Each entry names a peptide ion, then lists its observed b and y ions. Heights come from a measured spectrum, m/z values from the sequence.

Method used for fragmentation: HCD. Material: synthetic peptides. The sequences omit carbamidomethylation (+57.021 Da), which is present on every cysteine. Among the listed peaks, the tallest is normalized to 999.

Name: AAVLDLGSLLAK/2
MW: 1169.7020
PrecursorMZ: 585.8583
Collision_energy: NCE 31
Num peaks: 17
143.08 240 b2
147.11 50 y1
218.15 100 y2
242.15 639 b3
331.23 80 y3
355.23 60 b4
444.32 40 y4
465.29 20 y9(2+)
470.26 80 b5
514.82 20 y10(2+)
531.35 70 y5
583.34 20 b6
588.37 430 y6
701.46 360 y7
816.48 999 y8
929.57 829 y9
1028.64 140 y10

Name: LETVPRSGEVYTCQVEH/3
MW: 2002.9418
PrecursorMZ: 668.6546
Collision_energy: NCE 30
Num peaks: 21
156.08 310 y1
243.13 509 b2
285.12 160 y2
336.64 40 y5(2+)
344.18 160 b3
384.19 80 y3
387.17 50 y6(2+)
443.25 10 b4
468.70 20 y7(2+)
485.25 20 b9(2+)
512.25 40 y4
672.28 150 y5
773.32 260 y6
781.36 609 y13(2+)
830.89 160 y14(2+)
881.41 999 y15(2+)
936.39 130 y7
945.94 270 y16(2+)
969.50 130 b9
1068.57 120 b10
1231.63 40 b11

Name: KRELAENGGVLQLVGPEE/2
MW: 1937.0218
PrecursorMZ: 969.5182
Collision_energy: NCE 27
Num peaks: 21
374.16 615 y3
431.18 999 y4
530.25 307 y5
584.33 38 b11(2+)
598.37 38 b5
643.33 192 y6
648.36 346 b12(2+)
704.90 500 b13(2+)
727.41 77 b6
754.43 730 b14(2+)
771.39 38 y7
782.94 192 b15(2+)
841.45 38 b7
884.47 38 y8
895.99 269 b17(2+)
1054.56 115 b10
1167.65 154 b11
1295.71 115 b12
1408.79 115 b13
1507.86 154 b14
1564.88 38 b15

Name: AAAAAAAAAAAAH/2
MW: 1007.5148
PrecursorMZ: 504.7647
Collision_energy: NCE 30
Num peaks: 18
143.08 609 b2
156.08 320 y1
214.12 999 b3
227.11 210 y2
285.16 899 b4
298.15 160 y3
356.19 709 b5
369.19 180 y4
427.23 649 b6
440.23 280 y5
498.27 500 b7
511.26 470 y6
569.30 170 b8
582.30 579 y7
640.34 100 b9
653.34 709 y8
724.37 609 y9
866.45 120 y11